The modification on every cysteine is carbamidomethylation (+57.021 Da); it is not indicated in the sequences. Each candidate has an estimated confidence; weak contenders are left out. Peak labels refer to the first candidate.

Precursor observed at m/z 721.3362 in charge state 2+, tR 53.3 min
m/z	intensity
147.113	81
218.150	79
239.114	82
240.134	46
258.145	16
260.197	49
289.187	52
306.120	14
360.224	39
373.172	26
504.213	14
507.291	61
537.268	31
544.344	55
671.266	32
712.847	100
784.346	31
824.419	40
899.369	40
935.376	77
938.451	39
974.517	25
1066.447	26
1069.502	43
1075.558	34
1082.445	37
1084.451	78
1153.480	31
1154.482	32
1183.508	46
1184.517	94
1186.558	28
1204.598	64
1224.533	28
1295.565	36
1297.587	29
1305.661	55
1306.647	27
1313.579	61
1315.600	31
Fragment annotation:
147.113,y1 +K
218.150,y2 +A
289.187,y3 +A
360.224,y4 +A
507.291,y5 +F
824.419,y8 +TTD
938.451,y9 +N
1069.502,y10 +M
1184.517,y11 +D
1313.579,y12 +E
258.145,b2 +KE
373.172,b3 +D
504.213,b4 +M
935.376,b8
1082.445,b9 +F
1153.480,b10 +A
1224.533,b11 +A
1295.565,b12 +A
240.134,b2-H2O
1154.482,b10 isotope
Likeliest peptide: KEDMNTTDFAAAK (prob. 0.99)
Formula: C60H96N16O23S; Precursor mass error: +1.6 ppm; Share of listed intensity explained: 51%; Bond coverage: 10 of 12; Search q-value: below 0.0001; Species: Bdellovibrio bacteriovorus; Precursor neutral mass: 1440.658 Da

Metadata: Recorded for this sample: organism: Bdellovibrio bacteriovorus; material: cells; extract: whole cell extract; method: Q Exactive, HCD, 120 min gradient. enzyme=trypsin. Method used for fragmentation: HCD.